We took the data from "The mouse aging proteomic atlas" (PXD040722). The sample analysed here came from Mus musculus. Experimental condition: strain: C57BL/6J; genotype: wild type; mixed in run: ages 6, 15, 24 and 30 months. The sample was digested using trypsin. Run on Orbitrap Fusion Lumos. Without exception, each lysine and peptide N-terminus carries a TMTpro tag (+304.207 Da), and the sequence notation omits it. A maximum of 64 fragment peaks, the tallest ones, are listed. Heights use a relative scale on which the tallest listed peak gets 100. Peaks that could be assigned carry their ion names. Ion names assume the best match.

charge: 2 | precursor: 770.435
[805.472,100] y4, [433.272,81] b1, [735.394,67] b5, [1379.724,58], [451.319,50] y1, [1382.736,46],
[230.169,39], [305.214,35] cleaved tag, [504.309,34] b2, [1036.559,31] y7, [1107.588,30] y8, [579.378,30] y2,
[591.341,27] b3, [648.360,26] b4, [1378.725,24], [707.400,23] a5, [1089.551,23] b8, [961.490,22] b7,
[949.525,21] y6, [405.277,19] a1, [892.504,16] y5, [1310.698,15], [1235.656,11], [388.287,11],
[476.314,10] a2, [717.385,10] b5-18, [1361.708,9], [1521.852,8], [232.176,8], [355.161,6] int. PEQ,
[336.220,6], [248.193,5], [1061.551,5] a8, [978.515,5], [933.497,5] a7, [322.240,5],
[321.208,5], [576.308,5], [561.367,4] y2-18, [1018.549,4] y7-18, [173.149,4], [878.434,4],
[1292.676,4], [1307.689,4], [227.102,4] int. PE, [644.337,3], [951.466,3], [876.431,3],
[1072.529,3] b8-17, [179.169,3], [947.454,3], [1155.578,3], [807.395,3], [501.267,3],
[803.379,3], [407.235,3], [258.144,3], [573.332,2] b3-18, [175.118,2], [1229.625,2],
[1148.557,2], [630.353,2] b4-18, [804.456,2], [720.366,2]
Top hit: QASGSPEQK - high, 99%
Molecular formula: C53[13C]14H112N14[15N]4O22
Calculated mass: 1538.8550 Da
Explained intensity: 69%
Bond coverage: 7 of 8
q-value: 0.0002
Species: Mus musculus
Measured neutral mass: 1538.855 Da